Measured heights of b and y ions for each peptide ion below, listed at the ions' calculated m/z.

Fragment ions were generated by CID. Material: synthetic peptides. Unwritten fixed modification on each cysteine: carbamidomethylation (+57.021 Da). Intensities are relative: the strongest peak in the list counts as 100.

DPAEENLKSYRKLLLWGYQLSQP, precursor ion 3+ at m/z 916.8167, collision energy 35
769.34:19 b7 | 772.91:5 b13(2+) | 801.46:5 y13(2+) |
829.45:19 b14(2+) | 885.99:10 b15(2+) | 979.03:29 b16(2+) |
1047.10:10 y17(2+) | 1089.07:19 b18(2+) | 1104.12:10 y18(2+) |
1153.10:33 b19(2+) | 1168.64:10 y19(2+) | 1209.64:48 b20(2+) |
1233.16:10 y20(2+) | 1253.16:57 b21(2+) | 1317.72:100 y11

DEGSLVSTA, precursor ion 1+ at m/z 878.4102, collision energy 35
302.10:5 b3 | 377.20:2 y4 | 389.13:2 b4 |
490.29:4 y5 | 502.21:13 b5 | 577.32:2 y6 |
601.28:100 b6 | 634.34:6 y7 | 688.31:35 b7 |
763.38:1 y8 | 789.36:65 b8

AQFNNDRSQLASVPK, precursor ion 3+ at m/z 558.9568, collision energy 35
200.10:6 b2 | 347.17:1 b3 | 430.27:1 y4 |
493.29:2 y9(2+) | 501.30:2 y5 | 531.24:2 b9(2+) |
550.81:2 y10(2+) | 587.78:1 b10(2+) | 607.83:3 y11(2+) |
614.39:3 y6 | 664.85:12 y12(2+) | 738.38:100 y13(2+)

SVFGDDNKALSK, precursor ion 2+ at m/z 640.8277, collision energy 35
234.14:4 y2 | 347.23:2 y3 | 388.22:1 y7(2+) |
418.27:4 y4 | 445.73:4 y8(2+) | 474.24:8 y9(2+) |
546.36:1 y5 | 547.78:100 y10(2+) | 567.77:3 b11(2+) |
597.31:4 y11(2+) | 621.25:2 b6 | 660.40:6 y6 |
775.43:5 y7 | 890.46:5 y8 | 934.43:2 b9 |
947.48:15 y9 | 1047.51:7 b10 | 1094.55:14 y10 |
1134.54:3 b11

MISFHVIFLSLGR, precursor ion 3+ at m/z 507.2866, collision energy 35
216.63:16 y4(2+) | 232.14:3 y2 | 245.13:8 b2 |
273.17:2 y5(2+) | 345.22:14 y3 | 346.71:4 y6(2+) |
358.18:4 b6(2+) | 403.25:2 y7(2+) | 414.73:4 b7(2+) |
432.26:29 y4 | 479.23:4 b4 | 488.26:9 b8(2+) |
521.31:3 y9(2+) | 544.80:7 b9(2+) | 545.34:14 y5 |
588.32:11 b10(2+) | 594.85:3 y10(2+) | 616.29:1 b5 |
638.36:100 y11(2+) | 644.86:2 b11(2+) | 692.41:10 y6 |
694.91:27 y12(2+) | 715.36:3 b6 | 805.49:3 y7 |
828.44:2 b7 | 975.51:6 b8

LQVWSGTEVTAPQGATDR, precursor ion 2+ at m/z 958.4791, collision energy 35
341.22:2 b3 | 391.19:2 y3 | 519.25:4 y5 |
527.30:3 b4 | 614.33:2 b5 | 744.36:100 y7 |
772.40:2 b7 | 788.37:4 y15(2+) | 815.40:34 y8 |
837.91:8 y16(2+) | 901.44:7 b8 | 916.45:39 y9 |
1000.51:14 b9 | 1015.52:22 y10 | 1101.56:12 b10 |
1144.56:10 y11 | 1172.59:31 b11 | 1245.61:5 y12 |
1302.63:13 y13 | 1389.66:14 y14 | 1397.71:2 b13 |
1525.76:2 b15 | 1575.74:7 y15 | 1674.81:2 y16 |
1741.84:1 b17

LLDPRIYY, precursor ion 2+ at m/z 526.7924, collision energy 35
182.08:6 y1 | 227.18:33 b2 | 342.20:28 b3 |
345.14:6 y2 | 413.71:10 y6(2+) | 436.26:11 b7(2+) |
439.26:3 b4 | 470.25:10 y7(2+) | 595.36:1 b5 |
708.44:6 b6 | 711.38:72 y5 | 826.41:100 y6 |
871.50:19 b7 | 939.49:4 y7

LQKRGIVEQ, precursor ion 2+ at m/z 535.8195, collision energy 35
242.15:17 b2 | 276.12:10 y2 | 348.73:17 b6(2+) |
375.19:7 y3 | 398.26:13 b7(2+) | 415.25:13 y7(2+) |
462.78:57 b8(2+) | 479.28:23 y8(2+) | 526.35:20 b4 |
696.45:43 b6 | 701.39:17 y6 | 795.52:100 b7 |
829.49:40 y7 | 924.56:73 b8

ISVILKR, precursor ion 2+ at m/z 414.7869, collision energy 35
175.12:26 y1 | 201.12:19 b2 | 265.19:4 y4(2+) |
300.19:16 b3 | 303.21:17 y2 | 314.73:92 y5(2+) |
358.24:100 y6(2+) | 526.36:3 b5 | 529.38:76 y4 |
628.45:56 y5 | 654.45:2 b6 | 715.48:34 y6

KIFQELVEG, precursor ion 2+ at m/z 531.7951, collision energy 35
205.08:18 y2 | 242.19:1 b2 | 304.15:6 y3 |
380.22:5 b6(2+) | 389.25:4 b3 | 417.23:4 y4 |
429.76:32 b7(2+) | 494.28:100 b8(2+) | 517.31:10 b4 |
546.28:3 y5 | 646.36:6 b5 | 674.34:2 y6 |
759.44:21 b6 | 821.40:2 y7 | 858.51:87 b7